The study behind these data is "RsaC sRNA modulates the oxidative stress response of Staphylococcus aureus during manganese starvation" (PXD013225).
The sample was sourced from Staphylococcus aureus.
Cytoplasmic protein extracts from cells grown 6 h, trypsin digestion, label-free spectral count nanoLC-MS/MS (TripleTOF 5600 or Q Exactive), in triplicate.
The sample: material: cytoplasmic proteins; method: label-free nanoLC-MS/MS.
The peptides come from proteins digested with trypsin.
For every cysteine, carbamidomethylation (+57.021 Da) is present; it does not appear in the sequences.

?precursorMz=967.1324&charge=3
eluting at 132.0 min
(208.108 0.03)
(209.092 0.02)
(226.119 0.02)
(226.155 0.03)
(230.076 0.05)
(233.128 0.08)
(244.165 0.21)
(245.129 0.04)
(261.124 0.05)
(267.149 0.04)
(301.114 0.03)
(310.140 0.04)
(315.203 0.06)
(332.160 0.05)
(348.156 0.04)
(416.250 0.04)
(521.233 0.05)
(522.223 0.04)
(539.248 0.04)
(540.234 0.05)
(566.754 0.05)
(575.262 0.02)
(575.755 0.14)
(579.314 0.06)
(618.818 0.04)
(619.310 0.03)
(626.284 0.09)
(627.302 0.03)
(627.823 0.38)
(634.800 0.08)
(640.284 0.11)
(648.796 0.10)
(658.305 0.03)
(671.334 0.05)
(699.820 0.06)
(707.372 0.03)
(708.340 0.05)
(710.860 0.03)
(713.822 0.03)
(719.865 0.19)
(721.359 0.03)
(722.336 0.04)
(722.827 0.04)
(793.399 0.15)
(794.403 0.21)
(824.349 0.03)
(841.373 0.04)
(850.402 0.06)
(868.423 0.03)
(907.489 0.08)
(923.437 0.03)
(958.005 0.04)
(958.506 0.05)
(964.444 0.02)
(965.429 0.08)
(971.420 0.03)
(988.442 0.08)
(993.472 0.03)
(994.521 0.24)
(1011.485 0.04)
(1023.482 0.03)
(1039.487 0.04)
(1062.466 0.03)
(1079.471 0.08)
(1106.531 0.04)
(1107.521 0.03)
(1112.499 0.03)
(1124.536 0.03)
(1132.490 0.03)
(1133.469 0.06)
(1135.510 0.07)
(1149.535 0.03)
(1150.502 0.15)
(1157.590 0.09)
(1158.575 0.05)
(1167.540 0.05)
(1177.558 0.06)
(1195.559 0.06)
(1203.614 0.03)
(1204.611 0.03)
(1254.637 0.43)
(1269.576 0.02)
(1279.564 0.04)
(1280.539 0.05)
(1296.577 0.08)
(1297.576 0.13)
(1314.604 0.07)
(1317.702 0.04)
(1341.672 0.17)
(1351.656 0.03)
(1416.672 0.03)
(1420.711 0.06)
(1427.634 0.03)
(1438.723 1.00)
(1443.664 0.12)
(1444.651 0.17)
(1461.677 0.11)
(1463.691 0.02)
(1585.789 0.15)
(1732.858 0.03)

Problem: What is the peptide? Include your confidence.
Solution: QPTPDKAEDNAFFPSPYSLSQYTAPK
Conf.: secure, 99%
Not ruled out: n/a

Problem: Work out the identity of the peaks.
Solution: 208.108 -> b2-H2O | 209.092 -> b2-NH3 | 226.119 -> b2 | 226.155 -> y2-H2O | 230.076 -> DN internal | 233.128 -> PY-CO internal | 244.165 -> y2 | 245.129 -> FP internal | 261.124 -> PY internal | 301.114 -> DNA internal | 310.140 -> b3-NH3 | 315.203 -> y3 | 332.160 -> FPS internal | 348.156 -> SPY internal | 416.250 -> y4 | 521.233 -> b5-H2O | 522.223 -> b5-NH3 | 539.248 -> b5 | 540.234 -> b10-NH3++ | 575.262 -> b11-H2O++ | 575.755 -> b11-NH3++ | 579.314 -> y5 | 618.818 -> y11-H2O++ | 619.310 -> y11-NH3++ | 627.823 -> y11++ | 648.796 -> b12-H2O++ | 671.334 -> y12++ | 707.372 -> y6 | 710.860 -> y13-H2O++ | 719.865 -> y13++ | 721.359 -> b7-NH3 | 722.336 -> b13-H2O++ | 722.827 -> b13-NH3++ | 793.399 -> y14++ | 794.403 -> y7 | 850.402 -> b8-NH3 | 907.489 -> y8 | 964.444 -> b9-H2O | 965.429 -> b9-NH3 | 988.442 -> b18-NH3++ | 994.521 -> y9 | 1079.471 -> b10-NH3 | 1150.502 -> b11-NH3 | 1157.590 -> y10 | 1254.637 -> y11 | 1296.577 -> b12-H2O | 1297.576 -> b12-NH3 | 1314.604 -> b12 | 1341.672 -> y12 | 1420.711 -> y13-H2O | 1438.723 -> y13 | 1443.664 -> b13-H2O | 1444.651 -> b13-NH3 | 1461.677 -> b13 | 1585.789 -> y14 | 1732.858 -> y15

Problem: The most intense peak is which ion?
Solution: m/z 1438.723 is assigned as y13, that is, the last 13 residues (PSPYSLSQYTAPK), charge 1+.